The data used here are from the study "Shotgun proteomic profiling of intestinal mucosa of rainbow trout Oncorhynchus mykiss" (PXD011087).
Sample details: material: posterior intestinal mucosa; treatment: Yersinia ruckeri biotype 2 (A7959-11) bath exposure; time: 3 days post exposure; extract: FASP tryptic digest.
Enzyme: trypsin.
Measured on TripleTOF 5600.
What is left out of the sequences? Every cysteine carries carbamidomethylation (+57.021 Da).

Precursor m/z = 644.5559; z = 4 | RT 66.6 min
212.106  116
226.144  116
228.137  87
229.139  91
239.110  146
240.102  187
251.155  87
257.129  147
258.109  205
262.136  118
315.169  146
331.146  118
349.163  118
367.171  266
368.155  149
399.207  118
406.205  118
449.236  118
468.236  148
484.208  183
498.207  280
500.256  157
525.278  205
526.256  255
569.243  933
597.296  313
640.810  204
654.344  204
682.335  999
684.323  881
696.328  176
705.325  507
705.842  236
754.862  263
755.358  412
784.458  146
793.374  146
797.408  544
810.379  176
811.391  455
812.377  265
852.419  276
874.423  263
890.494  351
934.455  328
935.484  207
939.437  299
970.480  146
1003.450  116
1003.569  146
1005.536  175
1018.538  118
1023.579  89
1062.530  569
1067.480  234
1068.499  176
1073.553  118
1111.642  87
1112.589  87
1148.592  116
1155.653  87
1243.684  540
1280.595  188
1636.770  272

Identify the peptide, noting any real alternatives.
* HTQMALEQQVESMGAHLSAYTSR: 99%

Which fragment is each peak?
y(4) 526.256; y(5) +A 597.296; y(6) +S 684.323; y(7) +L 797.408; y(7)^2 399.207; y(8) +H 934.455; y(10) +GA 1062.530; y(12) +SM 1280.595; y(12)^2 640.810; y(13)^2 +E 705.325; y(14)^2 +V 754.862; y(15) +Q 1636.770; b(2) +HT 239.110; b(3) +Q 367.171; b(4) +M 498.207; b(5) +A 569.243; b(6) +L 682.335; b(7) +E 811.391; b(8) +Q 939.437; b(9) +Q 1067.480; y(13)-H2O^2 696.328; y(15)-NH3^2 810.379; y(16)-NH3^2 874.423; b(3)-H2O 349.163; b(7)-H2O 793.374; b(15)-H2O^2 812.377; int. EQ 258.109; y(14)^2 iso1 755.358

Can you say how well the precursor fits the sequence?
-0.4 ppm, based on a calculated m/z of 644.5562.

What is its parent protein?
Mitochondrial-processing peptidase subunit beta (LOC110494531, A0A8C7UJY1), residues 123 to 145; number of other genes with the same peptide: 2.

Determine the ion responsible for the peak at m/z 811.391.
You are looking at b(7) at m/z 811.391, which corresponds to the first 7 residues (HTQMALE), charge 1+.